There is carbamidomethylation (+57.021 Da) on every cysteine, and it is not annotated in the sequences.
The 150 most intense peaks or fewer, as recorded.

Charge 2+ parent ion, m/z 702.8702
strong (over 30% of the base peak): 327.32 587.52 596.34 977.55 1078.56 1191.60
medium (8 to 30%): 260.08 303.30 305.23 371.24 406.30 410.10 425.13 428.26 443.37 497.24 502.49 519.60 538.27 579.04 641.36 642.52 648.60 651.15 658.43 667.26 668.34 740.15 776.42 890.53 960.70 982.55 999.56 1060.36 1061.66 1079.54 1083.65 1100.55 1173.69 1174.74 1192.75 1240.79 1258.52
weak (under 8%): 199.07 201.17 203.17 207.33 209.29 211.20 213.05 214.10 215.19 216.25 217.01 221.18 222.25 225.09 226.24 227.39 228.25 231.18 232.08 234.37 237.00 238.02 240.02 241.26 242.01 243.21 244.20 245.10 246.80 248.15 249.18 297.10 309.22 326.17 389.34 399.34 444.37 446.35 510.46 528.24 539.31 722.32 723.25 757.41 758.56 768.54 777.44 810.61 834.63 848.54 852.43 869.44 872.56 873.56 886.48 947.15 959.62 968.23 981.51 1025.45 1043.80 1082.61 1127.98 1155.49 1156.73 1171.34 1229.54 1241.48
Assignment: NVLTSNGAEITGTK - confident, 99%
Mods: none
Formula: C58H101N17O23
Calculated monoisotopic mass: 1403.7256 Da
Mass error: +0.2 ppm
Backbone bonds with an ion: 9 of 13
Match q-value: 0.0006
Protein match: Small ribosomal subunit protein bS6 (rpsF, P21468)
Species: Bacillus subtilis
Termini: one end was not made by the enzyme
Residues whose order the peaks leave open: N1-V2, G7-A8, G12-K14
Annotated peaks: 214.10 b(2) | 231.18 y(2)-NH3 | 305.23 y(3) | 309.22 b(3)-H2O | 327.32 b(3) | 406.30 y(4) | 428.26 b(4) | 497.24 b(5)-H2O | 587.52 y(12)-H2O++ | 596.34 y(12)++ | 658.43 a(7) | 757.41 b(8) | 776.42 y(8) | 777.44 y(8) M+1 | 869.44 b(9)-NH3 | 872.56 y(9)-H2O | 873.56 y(9)-NH3 | 886.48 b(9) | 890.53 y(9) | 959.62 y(10)-H2O | 977.55 y(10) | 981.51 b(10)-H2O | 982.55 b(10)-NH3 | 999.56 b(10) | 1078.56 y(11) | 1079.54 y(11) M+1 | 1082.61 b(11)-H2O | 1083.65 b(11)-NH3 | 1100.55 b(11) | 1173.69 y(12)-H2O | 1191.60 y(12) | 1192.75 y(12) M+1

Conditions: Derived from Bacillus subtilis subsp. subtilis str. 168. Sample details: strain: 168; material: cells; medium: LB; extract: anti-FLAG affinity pull-down, in-gel tryptic digest. enzyme=trypsin. Instrument for these spectra: Q Exactive Plus. Expect fragment mass errors of up to 0.5 m/z.